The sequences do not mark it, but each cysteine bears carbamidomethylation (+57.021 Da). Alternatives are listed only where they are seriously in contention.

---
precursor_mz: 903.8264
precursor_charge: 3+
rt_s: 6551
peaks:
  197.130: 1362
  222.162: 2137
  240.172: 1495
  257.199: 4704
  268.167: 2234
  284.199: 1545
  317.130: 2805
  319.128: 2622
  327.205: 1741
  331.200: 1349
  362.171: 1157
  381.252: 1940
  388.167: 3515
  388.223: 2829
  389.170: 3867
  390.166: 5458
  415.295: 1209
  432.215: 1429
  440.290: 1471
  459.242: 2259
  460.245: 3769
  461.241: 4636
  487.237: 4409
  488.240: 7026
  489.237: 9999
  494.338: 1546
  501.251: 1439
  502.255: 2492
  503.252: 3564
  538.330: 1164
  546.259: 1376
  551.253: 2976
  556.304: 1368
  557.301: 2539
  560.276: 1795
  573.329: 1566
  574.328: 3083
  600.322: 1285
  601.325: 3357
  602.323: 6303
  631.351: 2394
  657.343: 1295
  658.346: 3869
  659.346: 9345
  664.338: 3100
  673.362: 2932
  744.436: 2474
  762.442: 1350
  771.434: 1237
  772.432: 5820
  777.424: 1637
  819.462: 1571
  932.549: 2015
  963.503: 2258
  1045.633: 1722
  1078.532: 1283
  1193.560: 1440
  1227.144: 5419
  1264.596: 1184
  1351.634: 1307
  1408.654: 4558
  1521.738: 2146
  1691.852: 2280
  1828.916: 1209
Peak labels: 331.200: y3 +PSK; 388.223: y4 +G; 551.253: y5 +M(diox); 664.338: y6 +L; 777.424: y7 +L; 963.503: y8 +W; 1078.532: y9 +D; 1193.560: y10 +D; 1264.596: y11 +A; 1351.634: y12 +S; 1408.654: y13 +G; 1521.738: y14 +L; 1691.852: y16 +GL; 1828.916: y17 +H; 1227.144: y23^2; 257.199: b2 +KK; 538.330: b10^2; 240.172: b2-NH3; 268.167: int PVA; 284.199: int VAL; 381.252: int PVAL; 494.338: int PVALL
Best hit: KKPVALLMHGLLGSADDWLLM(diox)GPSK
Assignment confidence: fairly high
Calculated monoisotopic mass: 2708.4394 Da | Mass error: +6.6 ppm | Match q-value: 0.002 | From protein: Egg-specific protein (693022, Q17219) | Protein positions: 232-256 | Precursor neutral mass: 2708.457 Da

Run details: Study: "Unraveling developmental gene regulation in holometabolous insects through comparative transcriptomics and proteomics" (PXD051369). Source species: Bombyx mori. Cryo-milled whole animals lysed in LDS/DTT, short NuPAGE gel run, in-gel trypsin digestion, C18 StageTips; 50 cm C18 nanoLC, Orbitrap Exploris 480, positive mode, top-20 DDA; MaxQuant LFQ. Sample conditions: material: whole animal; time: egg, freshly laid (white); stage: egg. Digest: trypsin. The fragmentation method was HCD, and the measurements were made on Orbitrap Exploris 480.